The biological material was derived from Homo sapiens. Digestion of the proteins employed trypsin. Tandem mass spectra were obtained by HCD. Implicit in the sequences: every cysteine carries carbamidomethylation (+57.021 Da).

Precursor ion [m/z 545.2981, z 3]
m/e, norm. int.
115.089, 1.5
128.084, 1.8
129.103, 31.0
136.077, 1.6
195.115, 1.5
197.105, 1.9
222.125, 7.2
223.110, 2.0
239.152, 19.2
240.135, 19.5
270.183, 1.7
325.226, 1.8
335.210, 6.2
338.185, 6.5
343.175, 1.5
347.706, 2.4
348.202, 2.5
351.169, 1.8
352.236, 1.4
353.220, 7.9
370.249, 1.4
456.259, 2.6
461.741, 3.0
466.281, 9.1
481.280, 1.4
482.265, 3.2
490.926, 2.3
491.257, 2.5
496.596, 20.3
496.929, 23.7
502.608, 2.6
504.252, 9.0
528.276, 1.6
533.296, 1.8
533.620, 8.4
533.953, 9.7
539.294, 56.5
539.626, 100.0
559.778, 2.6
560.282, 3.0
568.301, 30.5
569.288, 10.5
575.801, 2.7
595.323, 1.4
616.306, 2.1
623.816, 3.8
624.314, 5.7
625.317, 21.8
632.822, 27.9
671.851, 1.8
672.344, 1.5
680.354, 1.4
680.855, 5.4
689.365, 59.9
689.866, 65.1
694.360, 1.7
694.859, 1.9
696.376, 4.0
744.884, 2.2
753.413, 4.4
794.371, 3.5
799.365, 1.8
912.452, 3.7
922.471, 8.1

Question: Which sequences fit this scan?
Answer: QKLEGRPETEYRK
Estimated probability: 99%
Close rivals: none found

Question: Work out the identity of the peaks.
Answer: 466.28 y3; 595.32 y4; 696.38 y5; 922.47 y7; 461.74 y7^2; 568.30 y9^2; 632.82 y10^2; 689.37 y11^2; 753.41 y12^2; 502.61 y12^3; 370.25 b3; 129.10 y1-H2O; 623.82 y10-H2O^2; 624.31 y10-NH3^2; 680.35 y11-H2O^2; 680.86 y11-NH3^2; 239.15 b2-H2O; 240.14 b2-NH3; 352.24 b3-H2O; 353.22 b3-NH3; 481.28 b4-H2O; 482.27 b4-NH3; 347.71 b6-H2O^2; 348.20 b6-NH3^2; 575.80 b10-H2O^2; 539.29 parent-H2O^3; 539.63 parent-NH3^3; 343.18 EGR internal; 456.26 LEGR internal; 136.08 immonium Y; 689.87 y11^2 13C